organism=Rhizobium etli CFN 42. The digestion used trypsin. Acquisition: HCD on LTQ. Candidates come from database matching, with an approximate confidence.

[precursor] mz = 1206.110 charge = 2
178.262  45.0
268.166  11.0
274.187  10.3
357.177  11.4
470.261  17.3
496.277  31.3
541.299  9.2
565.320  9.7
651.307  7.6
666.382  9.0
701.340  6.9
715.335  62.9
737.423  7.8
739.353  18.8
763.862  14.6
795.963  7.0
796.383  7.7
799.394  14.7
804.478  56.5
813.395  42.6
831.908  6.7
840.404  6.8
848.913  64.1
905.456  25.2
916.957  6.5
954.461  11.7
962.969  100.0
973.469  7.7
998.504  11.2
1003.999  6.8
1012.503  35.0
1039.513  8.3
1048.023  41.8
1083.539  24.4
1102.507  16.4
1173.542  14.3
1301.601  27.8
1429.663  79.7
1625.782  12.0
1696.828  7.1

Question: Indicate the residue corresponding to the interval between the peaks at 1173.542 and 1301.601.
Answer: Difference 128.059, in line with glutamine (Q) (residue mass 128.059).

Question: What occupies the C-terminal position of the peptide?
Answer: Asparagine (N)

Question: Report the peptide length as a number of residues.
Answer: Residues: 23.

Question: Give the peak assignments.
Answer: 268.166 (int. PVA); 357.177 (int. DVAA); 470.261 (y_5-NH3+); 496.277 (int. PVALD); 651.307 (b_12++); 715.335 (b_13++); 739.353 (b_7+); 763.862 (b_14++); 813.395 (b_15++); 840.404 (b_16-NH3++); 848.913 (b_16++); 905.456 (b_17++); 954.461 (b_18-NH3++); 962.969 (b_18++); 973.469 (b_9+); 1003.999 (b_19-NH3++); 1012.503 (b_19++); 1048.023 (b_20++); 1083.539 (b_21++); 1102.507 (b_10+); 1173.542 (b_11+); 1301.601 (b_12+); 1429.663 (b_13+); 1625.782 (b_15+); 1696.828 (b_16+)

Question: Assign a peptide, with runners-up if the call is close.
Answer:
- VYAGPNHPHEAQQPVALDVAALN	0.99

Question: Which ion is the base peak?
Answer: m/z 962.969, ion b_18++, the first 18 residues (VYAGPNHPHEAQQPVALD), charge 2+.

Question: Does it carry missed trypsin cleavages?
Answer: Zero.